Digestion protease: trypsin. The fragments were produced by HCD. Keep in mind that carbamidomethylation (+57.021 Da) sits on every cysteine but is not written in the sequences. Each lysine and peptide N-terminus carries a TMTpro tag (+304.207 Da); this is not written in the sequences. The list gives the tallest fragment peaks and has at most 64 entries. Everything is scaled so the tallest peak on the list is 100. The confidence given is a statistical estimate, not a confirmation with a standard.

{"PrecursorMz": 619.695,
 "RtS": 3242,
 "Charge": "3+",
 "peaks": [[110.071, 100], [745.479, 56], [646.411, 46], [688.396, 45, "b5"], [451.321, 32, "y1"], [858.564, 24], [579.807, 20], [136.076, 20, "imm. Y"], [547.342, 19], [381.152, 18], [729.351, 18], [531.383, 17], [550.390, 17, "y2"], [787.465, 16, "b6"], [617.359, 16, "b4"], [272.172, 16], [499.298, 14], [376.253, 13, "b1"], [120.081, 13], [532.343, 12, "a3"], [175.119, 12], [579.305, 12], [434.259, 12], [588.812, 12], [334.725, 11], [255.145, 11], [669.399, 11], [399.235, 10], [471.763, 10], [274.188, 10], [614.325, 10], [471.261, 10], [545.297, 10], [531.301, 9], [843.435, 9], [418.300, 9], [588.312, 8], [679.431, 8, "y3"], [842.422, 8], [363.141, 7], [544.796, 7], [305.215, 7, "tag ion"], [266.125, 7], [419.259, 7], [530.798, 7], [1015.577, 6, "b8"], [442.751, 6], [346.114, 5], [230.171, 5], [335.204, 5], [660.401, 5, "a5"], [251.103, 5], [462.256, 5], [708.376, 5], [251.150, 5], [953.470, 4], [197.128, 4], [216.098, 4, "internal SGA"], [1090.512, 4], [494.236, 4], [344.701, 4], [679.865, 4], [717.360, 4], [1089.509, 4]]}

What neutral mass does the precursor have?
Taking the proton mass 1.00728 off the m/z and then multiplying by 3 gives 1856.063 Da.

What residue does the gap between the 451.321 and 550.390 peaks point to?
Spacing 99.069 -> valine (V), residue mass 99.068.

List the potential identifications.
APSGAVLDYEVK (prob. 99%)

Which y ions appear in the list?
y1, y2 and y3.

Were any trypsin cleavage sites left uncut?
None were missed.

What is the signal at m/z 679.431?
Assignment for m/z 679.431: y3, i.e. the last 3 residues (EVK), charge 1+.